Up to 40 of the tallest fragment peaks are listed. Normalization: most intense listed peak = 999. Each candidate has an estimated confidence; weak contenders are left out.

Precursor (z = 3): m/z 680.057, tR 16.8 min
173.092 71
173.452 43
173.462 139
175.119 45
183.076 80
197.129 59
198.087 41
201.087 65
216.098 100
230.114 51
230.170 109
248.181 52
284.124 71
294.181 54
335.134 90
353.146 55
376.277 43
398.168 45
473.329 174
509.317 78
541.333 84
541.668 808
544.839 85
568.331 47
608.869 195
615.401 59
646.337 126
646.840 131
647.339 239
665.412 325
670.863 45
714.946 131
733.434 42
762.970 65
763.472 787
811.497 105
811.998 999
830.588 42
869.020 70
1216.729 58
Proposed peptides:
1. EATNPPVIQEEK(tmt)PK(tmt) (confidence 0.99)
Formula: C85[13C]8H154N20[15N]2O28
Calculated mass: 2037.1512 Da
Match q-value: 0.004
Source protein: Protein disulfide-isomerase A3 (PDIA3, P30101)
Protein's organism: Homo sapiens
Measured neutral mass: 2037.149 Da
Order not fixed by the main ion series: E1-A2
Matched peaks: y1 +K(tmt) at 376.277; y2 +P at 473.329; y3 +K(tmt) at 830.588; y5^2 +EE at 544.839; y6 +Q at 1216.729; y6^2 at 608.869; y7^2 +I at 665.412; y8^2 +V at 714.946; y9^2 +P at 763.472; y10^2 +P at 811.998; y11^2 +N at 869.020; b2 +EA at 201.087; b2-18 at 183.076; b3-18 at 284.124; b4-18 at 398.168; a2 at 173.092; internal PV at 197.129; internal TN-18 at 198.087; internal TN at 216.098; internal PPV at 294.181; cleaved tag at 230.170

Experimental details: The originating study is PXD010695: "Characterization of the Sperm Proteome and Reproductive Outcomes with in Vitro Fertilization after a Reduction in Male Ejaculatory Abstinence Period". Sample from Homo sapiens. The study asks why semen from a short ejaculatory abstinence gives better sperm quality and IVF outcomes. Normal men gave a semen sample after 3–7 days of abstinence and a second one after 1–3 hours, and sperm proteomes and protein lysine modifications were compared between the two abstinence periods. The sample: material: sperm from semen; clinical group: normal. Protease: trypsin. The instrument was Orbitrap Fusion, and the fragmentation method was HCD.